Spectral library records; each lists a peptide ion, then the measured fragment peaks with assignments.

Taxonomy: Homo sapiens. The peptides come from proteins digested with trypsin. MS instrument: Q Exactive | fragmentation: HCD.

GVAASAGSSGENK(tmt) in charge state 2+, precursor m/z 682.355
139.141 ... 358;
143.082 ... 505 int. AA;
153.521 ... 379;
154.104 ... 396;
155.118 ... 957;
156.747 ... 360;
157.097 ... 5225 b2;
157.102 ... 323;
159.076 ... 723 int. AS;
166.032 ... 397;
167.055 ... 565;
170.168 ... 440;
177.748 ... 411;
181.898 ... 409;
183.113 ... 2231;
199.107 ... 480;
199.733 ... 433;
200.103 ... 658;
204.363 ... 475;
212.103 ... 2305 int. AAS-H2O;
224.313 ... 486;
225.043 ... 800;
228.134 ... 9282 b3;
228.153 ... 450;
230.113 ... 887 int. AAS;
230.171 ... 8110 cleaved tag;
239.095 ... 2174;
252.135 ... 717;
254.150 ... 559;
269.125 ... 1024;
282.226 ... 510;
287.135 ... 817 int. ASAG;
299.063 ... 637;
341.181 ... 964;
350.173 ... 532;
351.168 ... 798;
367.769 ... 601;
368.192 ... 1155 b5-H2O;
376.276 ... 3799 y1;
386.203 ... 615 b5;
390.888 ... 720;
403.376 ... 623;
444.998 ... 623;
473.292 ... 762 y2-NH3;
490.319 ... 6929 y2;
607.430 ... 742;
619.361 ... 1127 y3;
676.384 ... 5356 y4;
763.416 ... 6729 y5;
850.447 ... 5508 y6;
907.466 ... 10000 y7;
978.505 ... 3845 y8;
1047.522 ... 791 y9-H2O;
1065.544 ... 4233 y9;
1066.533 ... 1104;
1086.408 ... 676;
1122.009 ... 725;
1361.319 ... 802
Match confidence: 0.99

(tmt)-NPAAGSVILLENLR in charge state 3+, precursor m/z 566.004
120.081 ... 1479;
136.076 ... 813;
158.092 ... 1029 y1-NH3;
159.092 ... 783;
173.129 ... 631;
175.119 ... 3582 y1;
198.088 ... 1403;
199.181 ... 2308 int. IL-CO;
200.140 ... 476;
207.140 ... 755;
215.139 ... 414 int. LE-CO;
221.137 ... 1259;
227.176 ... 1217 int. IL;
230.171 ... 3525 cleaved tag;
242.658 ... 391;
243.134 ... 778 int. LE;
248.181 ... 1411;
256.655 ... 2214;
271.177 ... 789 y2-NH3;
288.203 ... 414 y2;
292.174 ... 1661;
316.219 ... 865 a1;
320.685 ... 759;
343.211 ... 443;
344.213 ... 8306 b1;
355.196 ... 1860;
357.177 ... 911 int. LEN;
376.276 ... 1854;
385.219 ... 1511 y3-NH3;
390.732 ... 394;
402.246 ... 2549 y3;
404.731 ... 781;
417.254 ... 1145;
418.750 ... 3882;
441.266 ... 898 b2;
459.241 ... 2932;
484.308 ... 394 a3;
492.283 ... 1147;
498.267 ... 649;
512.304 ... 6362 b3;
530.293 ... 2505;
531.289 ... 4526 y4;
540.811 ... 373;
583.342 ... 3337 b4;
640.362 ... 4817 b5;
643.377 ... 1223;
644.373 ... 10000 y5;
684.351 ... 1064;
685.356 ... 1407;
699.399 ... 1633 a6;
708.383 ... 400;
709.383 ... 8721 b6-H2O;
726.396 ... 404;
727.394 ... 8032 b6;
757.457 ... 8472 y6;
771.439 ... 1178;
798.468 ... 1260 a7;
808.449 ... 1439 b7-H2O;
822.403 ... 902;
826.463 ... 5459 b7;
867.459 ... 784;
870.542 ... 4727 y7;
939.546 ... 1265 b8;
969.607 ... 428 y8
Match confidence: 0.99